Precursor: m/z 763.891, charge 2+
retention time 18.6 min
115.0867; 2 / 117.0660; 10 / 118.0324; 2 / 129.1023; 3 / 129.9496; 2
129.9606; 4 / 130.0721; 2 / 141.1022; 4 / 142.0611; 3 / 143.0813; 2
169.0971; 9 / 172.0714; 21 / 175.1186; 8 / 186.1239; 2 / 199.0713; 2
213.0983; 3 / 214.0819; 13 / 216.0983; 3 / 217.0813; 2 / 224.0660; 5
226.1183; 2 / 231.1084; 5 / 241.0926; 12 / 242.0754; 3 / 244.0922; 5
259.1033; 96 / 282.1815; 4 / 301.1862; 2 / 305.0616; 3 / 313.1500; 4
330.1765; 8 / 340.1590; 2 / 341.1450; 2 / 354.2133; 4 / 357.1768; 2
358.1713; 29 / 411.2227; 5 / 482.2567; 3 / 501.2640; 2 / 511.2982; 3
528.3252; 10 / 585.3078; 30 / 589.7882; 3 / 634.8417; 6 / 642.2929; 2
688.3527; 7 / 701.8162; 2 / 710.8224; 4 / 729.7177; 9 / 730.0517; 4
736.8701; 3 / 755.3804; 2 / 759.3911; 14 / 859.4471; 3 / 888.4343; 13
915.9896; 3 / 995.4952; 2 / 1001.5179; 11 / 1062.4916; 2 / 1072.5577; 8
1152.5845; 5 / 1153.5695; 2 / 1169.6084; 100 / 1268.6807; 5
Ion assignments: y1 +R at 175.1186, y4 +PQK at 528.3252, y5 +C[+57.0215] at 688.3527, y6 +A at 759.3911, y7 +E at 888.4343, y8 +L at 1001.5179, y8++ at 501.2640, y9 +A at 1072.5577, y10 +P at 1169.6084, y10++ at 585.3078, y11 +V at 1268.6807, y11++ at 634.8417, b2 +[+57.0215]-SN at 259.1033, b3 +V at 358.1713, y4-NH3 at 511.2982, y10-NH3 at 1152.5845, b2-H2O at 241.0926, b2-NH3 at 242.0754, b3-H2O at 340.1590, b3-NH3 at 341.1450, a1 at 117.0660, a2 at 231.1084, a3 at 330.1765, p-NH3++ at 755.3804, internal PA-CO at 141.1022, internal PA at 169.0971, internal PQ at 226.1183, internal PAL at 282.1815, internal PQK at 354.2133, internal PALE at 411.2227, internal PALEA at 482.2567, internal PALEAC[+57.0215] at 642.2929
Candidate: [+57.0215]-SNVPALEAC[+57.0215]PQKR (prob. 0.65)
Neutral mass: 1525.767 Da

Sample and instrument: Sample details: method: data-dependent acquisition. For digestion, trypsin was used. Ions fragmented via HCD.